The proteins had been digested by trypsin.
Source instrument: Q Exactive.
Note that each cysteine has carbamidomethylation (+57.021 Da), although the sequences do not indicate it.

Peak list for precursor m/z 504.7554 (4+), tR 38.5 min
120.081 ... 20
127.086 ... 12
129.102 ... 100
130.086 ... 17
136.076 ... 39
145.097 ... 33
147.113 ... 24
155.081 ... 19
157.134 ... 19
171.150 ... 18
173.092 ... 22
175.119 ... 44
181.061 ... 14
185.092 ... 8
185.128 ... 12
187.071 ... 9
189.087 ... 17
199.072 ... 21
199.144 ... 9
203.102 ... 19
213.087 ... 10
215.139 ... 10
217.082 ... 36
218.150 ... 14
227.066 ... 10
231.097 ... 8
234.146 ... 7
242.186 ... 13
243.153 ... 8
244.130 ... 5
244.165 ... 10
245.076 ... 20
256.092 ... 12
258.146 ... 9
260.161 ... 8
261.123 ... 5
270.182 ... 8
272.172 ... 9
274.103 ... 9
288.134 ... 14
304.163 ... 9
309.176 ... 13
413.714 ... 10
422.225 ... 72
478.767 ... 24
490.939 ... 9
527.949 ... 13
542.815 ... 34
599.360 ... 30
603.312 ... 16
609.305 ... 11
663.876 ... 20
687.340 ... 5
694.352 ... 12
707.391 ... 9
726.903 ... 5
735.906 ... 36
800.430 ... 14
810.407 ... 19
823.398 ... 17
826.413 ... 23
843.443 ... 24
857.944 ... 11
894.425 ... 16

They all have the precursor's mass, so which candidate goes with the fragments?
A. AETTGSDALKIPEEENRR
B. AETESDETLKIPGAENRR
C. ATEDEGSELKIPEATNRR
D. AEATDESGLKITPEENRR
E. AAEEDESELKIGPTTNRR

C; ATEDEGSELKIPEATNRR.

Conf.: 99%
Marked peaks: {"175.12": "y1", "309.18": "y5++", "843.44": "y7", "422.23": "y7++", "478.77": "y8++", "542.82": "y9++", "599.36": "y10++", "663.88": "y11++", "707.39": "y12++", "735.91": "y13++", "490.94": "y13+++", "800.43": "y14++", "857.94": "y15++", "173.09": "b2", "826.41": "y7-NH3", "413.71": "y7-NH3++", "726.90": "y13-H2O++", "155.08": "b2-H2O", "145.10": "a2", "256.09": "int EGS-H2O", "274.10": "int EGS"}